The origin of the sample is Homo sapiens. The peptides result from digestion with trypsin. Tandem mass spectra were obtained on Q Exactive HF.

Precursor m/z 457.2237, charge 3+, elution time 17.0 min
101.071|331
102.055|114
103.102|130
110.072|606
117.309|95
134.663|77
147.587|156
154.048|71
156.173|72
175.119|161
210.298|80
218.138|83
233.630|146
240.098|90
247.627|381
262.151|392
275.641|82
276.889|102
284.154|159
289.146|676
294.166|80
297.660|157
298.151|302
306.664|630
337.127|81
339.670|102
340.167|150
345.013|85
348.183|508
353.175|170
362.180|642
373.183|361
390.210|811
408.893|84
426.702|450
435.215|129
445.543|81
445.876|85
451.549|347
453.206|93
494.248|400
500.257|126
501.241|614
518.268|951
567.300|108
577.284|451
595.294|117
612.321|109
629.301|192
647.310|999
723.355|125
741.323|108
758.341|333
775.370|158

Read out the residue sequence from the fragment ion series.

The neutral mass calculated from the precursor m/z 457.2237 and charge 3+ is 1368.649 Da.

y ions, from the C-terminus, starting at water plus a proton (19.018):
y1 175.119: +156.101 = R
y2 262.151: +87.032 = S
y3 390.210: +128.059 = Q
y4 518.268: +128.058 = Q
y5 647.310: +129.042 = E
y6 775.370: +128.060 = Q
Remaining mass between the last y ion and MH+: 594.29 = an unassigned stretch

With a proton (1.007) as the starting point, the b ladder from the N-terminus reads:
b2 294.166: +293.159 = a gap, perhaps H + R
b4 494.248: +200.082 = a gap, perhaps A + E
b5 595.294: +101.046 = T
b6 723.355: +128.061 = Q

Combined: <293.159><200.082>TQEQQSR. These steps give only the mass of each gap.

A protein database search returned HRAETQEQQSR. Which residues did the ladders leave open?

HR accounts for the 293.159 gap (calc. 293.160).
AE accounts for the 200.082 gap (calc. 200.080).
The whole peptide comes to 1368.649 Da, against 1368.649 measured.

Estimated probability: 99%
Fragment matches: 101.071 (Imm-Q); 102.055 (Imm-E); 110.072 (Imm-H); 147.587 (b2 2+); 175.119 (y1); 247.627 (b4 2+); 262.151 (y2); 289.146 (b5-H2O 2+); 294.166 (b2); 298.151 (b5 2+); 353.175 (b6-H2O 2+); 362.180 (b6 2+); 373.183 (y3-NH3); 390.210 (y3); 426.702 (b7 2+); 451.549 (parent-NH3 3+); 494.248 (b4); 500.257 (y4-H2O); 501.241 (y4-NH3); 518.268 (y4); 567.300 (a5); 577.284 (b5-H2O); 595.294 (b5); 629.301 (y5-H2O); 647.310 (y5); 723.355 (b6); 758.341 (y6-NH3); 775.370 (y6)